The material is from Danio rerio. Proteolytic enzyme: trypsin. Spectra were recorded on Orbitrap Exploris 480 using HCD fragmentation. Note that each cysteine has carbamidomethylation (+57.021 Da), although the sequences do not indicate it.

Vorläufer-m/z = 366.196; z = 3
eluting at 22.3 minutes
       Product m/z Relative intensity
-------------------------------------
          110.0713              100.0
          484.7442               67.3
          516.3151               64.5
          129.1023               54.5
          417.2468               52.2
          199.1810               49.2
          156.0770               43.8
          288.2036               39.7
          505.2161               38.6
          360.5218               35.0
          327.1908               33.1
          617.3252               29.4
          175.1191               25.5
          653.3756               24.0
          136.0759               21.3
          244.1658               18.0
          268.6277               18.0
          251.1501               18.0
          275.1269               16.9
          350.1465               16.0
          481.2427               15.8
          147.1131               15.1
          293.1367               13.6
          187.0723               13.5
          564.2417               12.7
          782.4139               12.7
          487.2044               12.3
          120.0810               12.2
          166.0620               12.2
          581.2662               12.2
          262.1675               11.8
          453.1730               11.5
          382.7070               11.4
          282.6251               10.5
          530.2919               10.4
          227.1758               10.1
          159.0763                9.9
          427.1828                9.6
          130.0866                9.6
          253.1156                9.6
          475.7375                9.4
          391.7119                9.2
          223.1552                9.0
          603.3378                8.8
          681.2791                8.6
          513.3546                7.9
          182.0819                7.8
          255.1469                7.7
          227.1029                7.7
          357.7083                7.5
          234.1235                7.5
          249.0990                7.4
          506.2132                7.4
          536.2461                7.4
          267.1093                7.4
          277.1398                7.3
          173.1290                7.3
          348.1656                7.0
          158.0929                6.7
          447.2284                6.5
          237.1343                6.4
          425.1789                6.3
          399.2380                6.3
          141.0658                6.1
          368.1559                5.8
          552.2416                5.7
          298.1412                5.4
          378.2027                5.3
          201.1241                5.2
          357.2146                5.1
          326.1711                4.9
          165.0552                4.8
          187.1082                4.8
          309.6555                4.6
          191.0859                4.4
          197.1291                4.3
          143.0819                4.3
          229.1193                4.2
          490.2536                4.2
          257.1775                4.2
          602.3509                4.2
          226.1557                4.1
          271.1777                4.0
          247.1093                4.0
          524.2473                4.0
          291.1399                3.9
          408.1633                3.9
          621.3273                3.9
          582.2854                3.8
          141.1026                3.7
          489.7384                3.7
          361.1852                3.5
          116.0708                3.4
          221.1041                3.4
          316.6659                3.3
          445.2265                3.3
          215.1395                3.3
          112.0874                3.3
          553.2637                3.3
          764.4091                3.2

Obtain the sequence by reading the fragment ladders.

Neutral precursor mass: 1095.566 Da, from m/z 366.196 at charge 3+.

Start at 19.018 (water plus a proton) and follow the y series from the C-terminus:
y1 175.1191: +156.1013 = R
y2 288.2036: +113.0845 = L/I
y3 417.2468: +129.0432 = E
y4 516.3151: +99.0683 = V
y5 653.3756: +137.0605 = H
y6 782.4139: +129.0383 = E
MH+ exceeds the last y ion by 314.16, corresponding to a gap consistent with K + W

The steps fix (314.16 Da)EHVELR, where a mass stands for residues that they leave open. L stands for leucine or isoleucine, which have the same mass.

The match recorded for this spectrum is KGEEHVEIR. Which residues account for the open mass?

Gap 314.16 -> KGE (314.159)
Its calculated mass is 1095.567 Da, and the precursor gives 1095.566.

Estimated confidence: 0.99
Peak identities:
110.0713: H immonium
112.0874: R-NH3 immonium
158.0929: y1-NH3
159.0763: internal GE-CO
175.1191: y1
187.0723: internal GE
201.1241: internal VE-CO
229.1193: internal VE
237.1343: internal HV
249.0990: internal EH-H2O
267.1093: internal EH
271.1777: y2-NH3
282.6251: b5-NH3++
288.2036: y2
291.1399: b5++
298.1412: b3-NH3
327.1908: y5++
360.5218: p-NH3+++
382.7070: y6-H2O++
391.7119: y6++
399.2380: y3-H2O
417.2468: y3
427.1828: b4-NH3
447.2284: y7-H2O++
453.1730: internal GEEH
475.7375: y8-H2O++
484.7442: y8++
516.3151: y4
564.2417: b5-NH3
581.2662: b5
653.3756: y5
764.4091: y6-H2O
782.4139: y6